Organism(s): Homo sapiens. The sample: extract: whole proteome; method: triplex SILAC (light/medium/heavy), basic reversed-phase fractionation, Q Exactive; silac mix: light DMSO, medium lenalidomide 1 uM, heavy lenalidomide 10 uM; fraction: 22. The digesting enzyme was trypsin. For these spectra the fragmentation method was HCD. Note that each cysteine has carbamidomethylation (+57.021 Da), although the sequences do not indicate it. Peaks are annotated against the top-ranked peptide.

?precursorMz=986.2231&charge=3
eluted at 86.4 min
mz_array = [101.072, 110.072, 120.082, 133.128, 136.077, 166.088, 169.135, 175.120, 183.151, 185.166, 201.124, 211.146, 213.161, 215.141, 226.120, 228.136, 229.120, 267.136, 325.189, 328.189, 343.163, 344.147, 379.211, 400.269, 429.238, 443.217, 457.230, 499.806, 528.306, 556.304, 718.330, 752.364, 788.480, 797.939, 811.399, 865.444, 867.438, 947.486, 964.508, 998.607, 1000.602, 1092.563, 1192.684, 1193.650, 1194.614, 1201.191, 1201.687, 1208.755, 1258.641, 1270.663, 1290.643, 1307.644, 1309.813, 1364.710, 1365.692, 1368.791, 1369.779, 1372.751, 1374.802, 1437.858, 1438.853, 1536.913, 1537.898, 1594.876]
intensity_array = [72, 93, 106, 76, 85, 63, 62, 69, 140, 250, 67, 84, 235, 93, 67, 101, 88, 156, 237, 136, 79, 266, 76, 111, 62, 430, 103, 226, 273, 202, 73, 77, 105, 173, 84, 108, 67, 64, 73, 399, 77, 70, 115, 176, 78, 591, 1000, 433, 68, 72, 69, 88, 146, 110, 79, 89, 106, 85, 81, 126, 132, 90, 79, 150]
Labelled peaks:
mz,ion
175.120,y1 +R
400.269,y3 +PK
788.480,y7
998.607,y9 +PI
499.806,y9++
1208.755,y11 +PI
1309.813,y12 +T
1437.858,y13 +Q
1536.913,y14 +V
1201.191,y22++
1372.751,y25++ +DDL
213.161,b2 +VL
328.189,b3 +D
443.217,b4 +D
556.304,b5 +L
1307.644,b12
1192.684,y22-NH3++
1290.643,b12-NH3
185.166,a2
528.306,a5
325.189,internal PIN
344.147,internal LDD
457.230,internal LDDL
101.072,Q immonium
1201.687,y22++ isotope
1438.853,y13 isotope
Sequence: VLDDLPENSPINIVQTPIPITTSVPKR
Estimated probability: 0.90
Elemental formula: C132H222N34O42; Calculated monoisotopic mass: 2955.6281 Da; Precursor mass error: +6.6 ppm; Cleavages seen: 13 of 26; Source protein: Selenocysteine insertion sequence-binding protein 2-like (SECISBP2L, Q93073); Position in protein: 417-443; Protein's organism: Homo sapiens